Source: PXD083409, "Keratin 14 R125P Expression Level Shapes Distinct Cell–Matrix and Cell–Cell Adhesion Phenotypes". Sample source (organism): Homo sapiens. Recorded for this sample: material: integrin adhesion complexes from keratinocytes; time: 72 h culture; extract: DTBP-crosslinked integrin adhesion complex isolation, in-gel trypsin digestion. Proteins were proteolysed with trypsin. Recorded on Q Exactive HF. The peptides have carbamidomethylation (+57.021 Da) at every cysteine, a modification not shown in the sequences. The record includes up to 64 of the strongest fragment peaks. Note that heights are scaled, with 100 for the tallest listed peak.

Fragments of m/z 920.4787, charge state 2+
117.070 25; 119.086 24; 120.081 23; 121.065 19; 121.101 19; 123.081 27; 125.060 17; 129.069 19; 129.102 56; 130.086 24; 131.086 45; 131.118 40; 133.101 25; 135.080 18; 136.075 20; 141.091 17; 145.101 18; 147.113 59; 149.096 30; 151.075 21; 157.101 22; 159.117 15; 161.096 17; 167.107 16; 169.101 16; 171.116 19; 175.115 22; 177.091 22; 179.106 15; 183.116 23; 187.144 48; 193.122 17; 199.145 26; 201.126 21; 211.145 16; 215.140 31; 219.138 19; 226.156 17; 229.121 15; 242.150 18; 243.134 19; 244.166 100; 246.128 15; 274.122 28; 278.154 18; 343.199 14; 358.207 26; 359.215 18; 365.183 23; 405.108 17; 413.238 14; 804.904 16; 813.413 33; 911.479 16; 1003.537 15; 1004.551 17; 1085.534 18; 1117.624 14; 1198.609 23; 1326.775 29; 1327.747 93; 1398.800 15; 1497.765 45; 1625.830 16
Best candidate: TLQGLEIELQSQLSMK with a sodium ion in place of a proton (+21.982 Da) (unlocalised)
Estimated probability: 20%
Alternative assignments: TIQGLEIELQSQLSMK and a sodium ion in place of a proton (+21.982 Da), position not fixed by the fragments [20%]
Ion assignments, taking the likeliest candidate: y1 at 147.113, y1-H2O at 129.102, a2 at 187.144, y13 at 1497.765, y14++ at 813.413, b2 at 215.140, y1-NH3 at 130.086, y3 at 365.183, y10 at 1198.609, y9 at 1085.534, y2 at 278.154, y14-NH3++ at 804.904, y14 at 1625.830, precursor-H2O++ at 911.479, int GLEI at 413.238, b3 at 343.199